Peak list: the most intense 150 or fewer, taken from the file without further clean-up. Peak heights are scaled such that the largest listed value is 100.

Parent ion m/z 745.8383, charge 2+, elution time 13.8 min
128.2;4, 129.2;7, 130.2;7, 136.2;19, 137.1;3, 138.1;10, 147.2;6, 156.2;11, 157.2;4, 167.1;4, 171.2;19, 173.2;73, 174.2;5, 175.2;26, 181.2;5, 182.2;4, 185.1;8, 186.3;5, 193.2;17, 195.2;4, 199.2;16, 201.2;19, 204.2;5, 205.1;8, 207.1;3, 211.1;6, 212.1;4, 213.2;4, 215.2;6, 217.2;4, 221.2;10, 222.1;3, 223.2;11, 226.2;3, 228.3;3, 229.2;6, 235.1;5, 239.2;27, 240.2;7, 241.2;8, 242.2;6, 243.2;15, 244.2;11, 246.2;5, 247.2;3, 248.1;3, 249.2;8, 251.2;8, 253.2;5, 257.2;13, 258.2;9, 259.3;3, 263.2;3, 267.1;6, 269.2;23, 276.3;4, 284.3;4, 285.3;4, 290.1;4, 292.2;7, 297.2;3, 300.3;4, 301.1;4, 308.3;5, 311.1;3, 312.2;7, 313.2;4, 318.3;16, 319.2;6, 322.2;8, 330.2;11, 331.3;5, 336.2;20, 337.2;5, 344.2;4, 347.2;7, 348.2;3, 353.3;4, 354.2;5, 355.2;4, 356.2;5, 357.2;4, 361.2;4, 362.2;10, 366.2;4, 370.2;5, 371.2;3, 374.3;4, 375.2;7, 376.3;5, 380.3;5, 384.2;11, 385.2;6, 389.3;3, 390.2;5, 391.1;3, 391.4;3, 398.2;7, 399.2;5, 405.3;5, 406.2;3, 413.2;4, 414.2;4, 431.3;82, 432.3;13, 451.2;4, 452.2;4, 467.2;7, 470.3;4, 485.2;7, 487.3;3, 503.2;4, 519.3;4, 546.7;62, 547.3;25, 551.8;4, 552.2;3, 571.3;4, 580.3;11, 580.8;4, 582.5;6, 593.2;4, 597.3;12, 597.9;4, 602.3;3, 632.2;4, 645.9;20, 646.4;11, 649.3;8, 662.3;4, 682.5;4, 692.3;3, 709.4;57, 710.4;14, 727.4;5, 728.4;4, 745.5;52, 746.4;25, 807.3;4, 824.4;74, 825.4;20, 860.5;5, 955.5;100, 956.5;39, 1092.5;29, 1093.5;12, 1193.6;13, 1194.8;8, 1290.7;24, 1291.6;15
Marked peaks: 175.2 (y1 +R); 246.2 (y2 +A); 374.3 (y3 +Q); 431.3 (y4 +G); 709.4 (y6 +YD); 824.4 (y7 +D); 955.5 (y8 +M); 1092.5 (y9 +H); 546.7 (y9^2+); 1193.6 (y10 +T); 597.3 (y10^2+); 1290.7 (y11 +P); 645.9 (y11^2+); 201.2 (b2 +SI); 228.3 (y2-H2O); 229.2 (y2-NH3); 692.3 (y6-NH3); 173.2 (a2); 136.2 (imm Y); 432.3 (y4 isotope); 710.4 (y6 isotope); 825.4 (y7 isotope); 956.5 (y8 isotope); 1093.5 (y9 isotope); 1194.8 (y10 isotope); 1291.6 (y11 isotope)
Candidate sequences:
1. SIPTHMDYDGQAR (99%)
Modified residues: none
Formula: C62H95N19O22S
Theoretical neutral mass: 1489.6620 Da
Matched intensity: 47%
Bonds covered: 10 of 12
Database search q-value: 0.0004
Neutral mass: 1489.662 Da
Stretches of unproven order: S1-I2, Y8-D9

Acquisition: organism=Apis mellifera. Sample details: material: hemocytes; extract: cell-surface tryptic shaving peptides. The peptides result from digestion with trypsin. The instrument was Orbitrap Exploris 240, and the fragmentation method was HCD. Fragment masses are of low resolution, good to about 0.5 m/z.